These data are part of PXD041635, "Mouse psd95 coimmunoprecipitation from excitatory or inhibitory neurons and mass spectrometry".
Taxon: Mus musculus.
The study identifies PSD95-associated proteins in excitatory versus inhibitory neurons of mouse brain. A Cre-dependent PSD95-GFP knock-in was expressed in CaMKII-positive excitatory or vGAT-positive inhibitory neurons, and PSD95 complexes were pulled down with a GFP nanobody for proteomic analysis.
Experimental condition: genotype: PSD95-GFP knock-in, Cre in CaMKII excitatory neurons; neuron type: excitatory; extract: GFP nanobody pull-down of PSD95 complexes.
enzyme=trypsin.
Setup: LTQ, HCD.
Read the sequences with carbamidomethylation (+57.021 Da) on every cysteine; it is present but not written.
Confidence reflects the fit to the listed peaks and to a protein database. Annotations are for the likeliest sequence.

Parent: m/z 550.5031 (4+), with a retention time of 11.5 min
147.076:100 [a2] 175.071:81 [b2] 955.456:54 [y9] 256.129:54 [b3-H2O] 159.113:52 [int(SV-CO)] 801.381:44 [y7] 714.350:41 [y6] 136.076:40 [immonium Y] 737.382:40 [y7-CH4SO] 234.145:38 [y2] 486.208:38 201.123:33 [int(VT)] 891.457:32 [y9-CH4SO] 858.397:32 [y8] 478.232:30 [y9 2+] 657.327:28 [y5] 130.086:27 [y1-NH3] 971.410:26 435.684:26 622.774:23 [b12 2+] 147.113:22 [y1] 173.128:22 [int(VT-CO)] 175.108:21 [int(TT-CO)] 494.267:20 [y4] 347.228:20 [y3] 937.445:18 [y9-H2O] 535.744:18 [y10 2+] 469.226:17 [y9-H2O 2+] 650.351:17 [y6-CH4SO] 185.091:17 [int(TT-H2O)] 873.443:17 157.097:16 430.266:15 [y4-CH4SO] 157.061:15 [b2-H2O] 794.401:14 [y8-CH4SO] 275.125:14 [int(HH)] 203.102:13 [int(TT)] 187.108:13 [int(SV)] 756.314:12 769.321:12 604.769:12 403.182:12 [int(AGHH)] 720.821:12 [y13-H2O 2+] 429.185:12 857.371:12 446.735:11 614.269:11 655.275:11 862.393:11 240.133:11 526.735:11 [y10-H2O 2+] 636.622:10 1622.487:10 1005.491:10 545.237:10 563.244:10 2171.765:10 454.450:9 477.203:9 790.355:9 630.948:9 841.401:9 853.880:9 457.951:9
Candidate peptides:
  SSVTTAGHHHNN(+0.98)PGSGYM(+15.99)LSK, 0.80
  SSVTTAGHHHN(+0.98)NPGSGYM(+15.99)LSK, 0.15
The site of the modification is ambiguous.
Protein: Glutamate receptor ionotropic, NMDA 2B (Grin2b, Q01097) | Neutral mass: 2197.983 Da